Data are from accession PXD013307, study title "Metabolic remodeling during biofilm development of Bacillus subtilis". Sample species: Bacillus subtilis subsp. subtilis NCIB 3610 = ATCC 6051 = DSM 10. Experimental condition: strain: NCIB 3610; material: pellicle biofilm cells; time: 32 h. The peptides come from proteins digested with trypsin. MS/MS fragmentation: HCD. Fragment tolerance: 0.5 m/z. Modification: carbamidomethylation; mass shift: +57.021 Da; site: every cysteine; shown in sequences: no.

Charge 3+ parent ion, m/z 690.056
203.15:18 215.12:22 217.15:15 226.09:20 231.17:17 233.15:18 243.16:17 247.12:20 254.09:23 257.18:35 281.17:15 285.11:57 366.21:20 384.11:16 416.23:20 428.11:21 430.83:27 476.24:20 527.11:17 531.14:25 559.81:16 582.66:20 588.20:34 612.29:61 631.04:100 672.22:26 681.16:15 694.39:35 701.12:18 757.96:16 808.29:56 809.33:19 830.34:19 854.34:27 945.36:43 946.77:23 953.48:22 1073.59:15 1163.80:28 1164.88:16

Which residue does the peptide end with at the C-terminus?
R (arginine).

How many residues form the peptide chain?
17 amino acid residues.

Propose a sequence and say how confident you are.
HFVFYNPPIVNKPLNIR, 0.99

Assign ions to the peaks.
* 257.18 = a2+
* 285.11 = b2+
* 366.21 = b3-H2O+
* 384.11 = b3+
* 531.14 = b4+
* 582.66 = y10++
* 612.29 = y5+
* 631.04 = y11++
* 694.39 = b5+
* 808.29 = b6+
* 809.33 = b6+ isotope
* 854.34 = y7+
* 953.48 = y8+
* 1163.80 = y10+
* 1164.88 = y10+ isotope

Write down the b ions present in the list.
b2, b3, b4, b5 and b6.